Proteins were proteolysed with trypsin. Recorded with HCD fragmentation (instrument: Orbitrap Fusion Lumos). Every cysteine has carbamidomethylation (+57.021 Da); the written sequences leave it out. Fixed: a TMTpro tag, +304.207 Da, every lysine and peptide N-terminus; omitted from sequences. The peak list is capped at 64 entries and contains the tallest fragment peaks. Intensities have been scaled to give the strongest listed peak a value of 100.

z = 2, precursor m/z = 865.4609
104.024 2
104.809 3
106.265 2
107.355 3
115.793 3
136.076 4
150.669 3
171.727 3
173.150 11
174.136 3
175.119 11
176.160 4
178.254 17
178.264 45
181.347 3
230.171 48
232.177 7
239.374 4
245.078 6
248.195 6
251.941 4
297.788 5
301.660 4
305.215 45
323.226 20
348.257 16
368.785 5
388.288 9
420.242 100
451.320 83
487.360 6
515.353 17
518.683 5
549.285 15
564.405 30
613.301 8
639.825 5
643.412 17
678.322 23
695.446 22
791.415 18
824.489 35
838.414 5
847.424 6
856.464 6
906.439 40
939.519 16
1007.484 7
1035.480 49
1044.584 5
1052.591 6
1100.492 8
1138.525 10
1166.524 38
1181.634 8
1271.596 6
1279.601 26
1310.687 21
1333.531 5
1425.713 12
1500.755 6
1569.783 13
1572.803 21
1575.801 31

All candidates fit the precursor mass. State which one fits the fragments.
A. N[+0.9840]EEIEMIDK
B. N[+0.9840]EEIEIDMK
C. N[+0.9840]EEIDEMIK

Answer: C

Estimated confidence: 0.99
Fragment annotation:
m/z 245.08: int DE
m/z 305.22: intact tag
m/z 420.24: b1
m/z 451.32: y1
m/z 549.29: b2
m/z 564.41: y2
m/z 678.32: b3
m/z 695.45: y3
m/z 791.42: b4
m/z 824.49: y4
m/z 856.46: precursor-H2O++
m/z 906.44: b5
m/z 939.52: y5
m/z 1007.48: a6
m/z 1035.48: b6
m/z 1052.59: y6
m/z 1138.53: a7
m/z 1166.52: b7
m/z 1181.63: y7
m/z 1279.60: b8
m/z 1310.69: y8